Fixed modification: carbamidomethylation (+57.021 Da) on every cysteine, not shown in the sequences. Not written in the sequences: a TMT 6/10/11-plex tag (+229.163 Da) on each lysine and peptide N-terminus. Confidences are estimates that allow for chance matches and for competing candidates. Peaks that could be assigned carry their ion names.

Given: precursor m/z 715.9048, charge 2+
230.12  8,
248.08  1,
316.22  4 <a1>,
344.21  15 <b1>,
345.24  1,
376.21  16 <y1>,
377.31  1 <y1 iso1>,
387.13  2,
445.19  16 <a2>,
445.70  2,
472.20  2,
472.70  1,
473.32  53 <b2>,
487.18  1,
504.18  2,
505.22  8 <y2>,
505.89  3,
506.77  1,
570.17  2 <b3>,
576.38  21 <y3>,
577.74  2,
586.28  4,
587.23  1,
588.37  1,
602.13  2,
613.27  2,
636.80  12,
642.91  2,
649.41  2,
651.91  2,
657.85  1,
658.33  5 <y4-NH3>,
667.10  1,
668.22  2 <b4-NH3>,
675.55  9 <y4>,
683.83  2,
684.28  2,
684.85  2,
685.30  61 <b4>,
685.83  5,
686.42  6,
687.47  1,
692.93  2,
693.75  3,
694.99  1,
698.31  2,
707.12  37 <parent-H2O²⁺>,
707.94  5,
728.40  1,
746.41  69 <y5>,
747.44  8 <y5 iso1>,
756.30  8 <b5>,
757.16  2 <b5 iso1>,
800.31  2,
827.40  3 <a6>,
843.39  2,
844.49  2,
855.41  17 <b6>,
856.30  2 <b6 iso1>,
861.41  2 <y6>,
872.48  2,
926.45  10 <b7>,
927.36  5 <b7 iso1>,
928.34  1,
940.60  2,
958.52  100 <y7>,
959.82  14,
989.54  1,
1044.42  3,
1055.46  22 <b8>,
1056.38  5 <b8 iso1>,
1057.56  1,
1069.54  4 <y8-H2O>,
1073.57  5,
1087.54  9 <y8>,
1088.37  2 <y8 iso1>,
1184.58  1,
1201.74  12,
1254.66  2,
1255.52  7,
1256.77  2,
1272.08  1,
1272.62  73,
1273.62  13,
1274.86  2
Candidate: NEPDAVAEK, 99%
PTMs: only the fixed ones
Molecular formula: C56[13C]8H105N13[15N]2O21
Error: +9.2 ppm
Explained intensity: 68%
Cleavages seen: 8 of 8
Order not fixed by the main ion series: none

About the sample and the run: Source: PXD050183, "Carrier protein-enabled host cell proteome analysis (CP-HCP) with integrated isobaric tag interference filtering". Species: Escherichia coli. Experimental condition: strain: DH5-alpha; material: cell lysate digest; medium: LB broth. The proteins had been digested by trypsin. Measured on Orbitrap Fusion (CID). Fragment m/z values are accurate only to about 0.5.